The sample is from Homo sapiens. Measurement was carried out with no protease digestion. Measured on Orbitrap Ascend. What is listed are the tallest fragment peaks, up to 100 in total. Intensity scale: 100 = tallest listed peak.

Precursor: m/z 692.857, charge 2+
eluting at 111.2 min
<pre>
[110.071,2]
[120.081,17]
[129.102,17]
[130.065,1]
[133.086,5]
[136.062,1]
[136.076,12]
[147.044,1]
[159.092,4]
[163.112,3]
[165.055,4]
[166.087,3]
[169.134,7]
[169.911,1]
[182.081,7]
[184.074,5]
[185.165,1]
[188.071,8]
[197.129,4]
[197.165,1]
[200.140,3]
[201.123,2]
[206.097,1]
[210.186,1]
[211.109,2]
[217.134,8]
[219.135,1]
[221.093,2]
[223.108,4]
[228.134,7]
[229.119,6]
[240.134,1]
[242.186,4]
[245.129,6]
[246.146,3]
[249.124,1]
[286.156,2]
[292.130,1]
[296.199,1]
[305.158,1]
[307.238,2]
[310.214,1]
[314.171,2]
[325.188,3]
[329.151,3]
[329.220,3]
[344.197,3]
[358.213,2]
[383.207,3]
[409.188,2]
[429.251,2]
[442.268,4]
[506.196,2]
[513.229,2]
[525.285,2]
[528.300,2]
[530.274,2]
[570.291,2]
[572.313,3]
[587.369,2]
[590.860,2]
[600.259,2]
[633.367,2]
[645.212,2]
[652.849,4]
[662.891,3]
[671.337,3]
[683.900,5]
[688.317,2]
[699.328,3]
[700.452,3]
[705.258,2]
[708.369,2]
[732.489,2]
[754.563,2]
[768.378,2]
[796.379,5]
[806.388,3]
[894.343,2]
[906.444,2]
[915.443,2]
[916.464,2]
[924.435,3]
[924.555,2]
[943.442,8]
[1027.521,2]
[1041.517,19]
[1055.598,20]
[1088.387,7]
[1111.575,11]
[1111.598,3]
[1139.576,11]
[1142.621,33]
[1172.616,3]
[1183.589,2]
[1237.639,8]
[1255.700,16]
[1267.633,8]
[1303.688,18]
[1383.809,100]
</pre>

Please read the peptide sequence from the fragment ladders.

Charge 2+ and m/z 692.857 put the neutral mass of the precursor at 1383.699 Da.

y-ion series, C-terminus onward, starting at 19.018 (water plus a proton):
y2 246.146: +227.128 = perhaps A + R, or L/I + N, or Q + V (order unknown)
y4 442.268: +196.122 = perhaps P + V (order unknown)
y6 708.369: +266.101 = perhaps E + H (order unknown)
y8 1041.517: +333.148 = perhaps F + W (order unknown)
y10 1237.639: +196.122 = perhaps P + V (order unknown)
Remainder from the last y ion to MH+: 147.07 = F

In the b series, reading runs from the N-terminus and begins at a proton (1.007):
b2 245.129: +244.122 = perhaps F + P, or L/I + M (order unknown)
b3 344.197: +99.068 = V
b4 530.274: +186.077 = W
b6 806.388: +276.114 = perhaps E + F (order unknown)
b7 943.442: +137.054 = H
b9 1139.576: +196.134 = perhaps P + V (order unknown)
b10 1267.633: +128.057 = Q
Subtracting water and the last b ion from MH+: 99.06 = V

Across the two ladders, b 245.129 to the complement of y 1237.639: 97.05 = P
Across the two ladders, b 530.274 to the complement of y 708.369: 147.07 = F
Across the two ladders, b 806.388 to the complement of y 708.369: 129.04 = E

Combined: FPVWFEH(196.134 Da)QV. These steps give only the mass of each gap.

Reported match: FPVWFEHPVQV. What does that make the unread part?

196.134 Da is PV, whose residues add up to 196.121.
Calculated mass 1383.698 Da; observed 1383.699 Da.

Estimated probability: 0.99
Interpreted peaks:
m/z 246.146: y2
m/z 442.268: y4
m/z 708.369: y6
m/z 1041.517: y8
m/z 1237.639: y10
m/z 245.129: b2
m/z 344.197: b3
m/z 530.274: b4
m/z 806.388: b6
m/z 943.442: b7
m/z 1139.576: b9
m/z 570.291: b9^2
m/z 1267.633: b10
m/z 228.134: y2-H2O
m/z 229.119: y2-NH3
m/z 217.134: a2
m/z 1111.575: a9
m/z 325.188: int PVQ
m/z 383.207: int PVW
m/z 600.259: int WFEH
m/z 796.379: int PVWFEH
m/z 110.071: immonium H
m/z 120.081: immonium F
m/z 159.092: immonium W
Likely also present: KLSPEELLLRW (2+, m/z 692.40): b2 242.186, b3 329.220, y4 587.369, y5 700.452, y9 1142.621, y10 1255.700